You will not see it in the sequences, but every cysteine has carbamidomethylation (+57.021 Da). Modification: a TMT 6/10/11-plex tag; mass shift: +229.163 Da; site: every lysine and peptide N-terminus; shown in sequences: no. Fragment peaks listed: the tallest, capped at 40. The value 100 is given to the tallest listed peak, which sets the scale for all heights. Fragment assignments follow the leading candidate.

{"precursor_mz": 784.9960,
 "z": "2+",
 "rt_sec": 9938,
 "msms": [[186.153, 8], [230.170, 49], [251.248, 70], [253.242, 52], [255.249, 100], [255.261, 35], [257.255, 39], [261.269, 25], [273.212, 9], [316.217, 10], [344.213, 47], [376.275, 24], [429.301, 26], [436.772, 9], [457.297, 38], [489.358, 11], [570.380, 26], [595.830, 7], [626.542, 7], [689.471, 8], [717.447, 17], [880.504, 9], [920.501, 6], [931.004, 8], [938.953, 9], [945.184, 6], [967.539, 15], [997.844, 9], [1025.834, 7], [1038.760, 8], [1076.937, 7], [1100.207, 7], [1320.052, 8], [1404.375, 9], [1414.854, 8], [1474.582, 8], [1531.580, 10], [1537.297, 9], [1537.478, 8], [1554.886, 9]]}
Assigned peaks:
- 230.170: cleaved tag
- 316.217: a1
- 344.213: b1
- 376.275: y1
- 429.301: a2
- 457.297: b2
- 489.358: y2
- 570.380: b3
- 689.471: y4
- 717.447: b4
- 880.504: b5
- 967.539: b6
Leading candidate: NILFYSLIK
Probability: 0.99
Formula: C71[13C]8H127N13[15N]2O17
Calculated monoisotopic mass: 1567.9743 Da
Error: +2.0 ppm
Intensity explained: 36%
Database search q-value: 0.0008
Species: Cyprinodon variegatus
Residues the ladder does not order: none

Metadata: The sample under study is from Cyprinodon variegatus. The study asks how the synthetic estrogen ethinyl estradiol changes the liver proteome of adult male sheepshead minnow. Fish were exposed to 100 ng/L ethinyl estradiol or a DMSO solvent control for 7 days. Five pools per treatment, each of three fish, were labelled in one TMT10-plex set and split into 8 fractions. The sample was digested using trypsin. Instrument = LTQ Orbitrap Elite.